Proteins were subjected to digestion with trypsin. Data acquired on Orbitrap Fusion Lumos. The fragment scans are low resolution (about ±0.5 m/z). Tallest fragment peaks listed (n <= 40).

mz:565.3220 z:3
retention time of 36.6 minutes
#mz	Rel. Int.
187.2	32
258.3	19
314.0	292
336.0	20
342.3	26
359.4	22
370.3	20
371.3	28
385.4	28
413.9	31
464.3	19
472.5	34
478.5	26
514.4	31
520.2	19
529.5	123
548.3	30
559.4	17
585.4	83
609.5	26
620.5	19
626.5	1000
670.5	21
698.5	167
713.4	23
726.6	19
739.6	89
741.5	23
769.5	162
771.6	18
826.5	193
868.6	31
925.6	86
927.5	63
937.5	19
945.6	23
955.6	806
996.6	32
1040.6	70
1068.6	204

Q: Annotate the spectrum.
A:
359.4	y3 +ALR
472.5	y4 +L
529.5	y5 +G
626.5	y6 +P
314.0	y6^2
739.6	y7 +L
370.3	y7^2
868.6	y8 +E
925.6	y9 +G
996.6	y10 +A
514.4	b4
585.4	b5 +A
698.5	b6 +L
769.5	b7 +A
385.4	b7^2
826.5	b8 +G
413.9	b8^2
955.6	b9 +E
478.5	b9^2
1068.6	b10 +L
342.3	y3-NH3
609.5	y6-NH3
371.3	a3
670.5	a6
741.5	a7

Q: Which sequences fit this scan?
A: ERIDALAGELPGLALR (confident, 99%)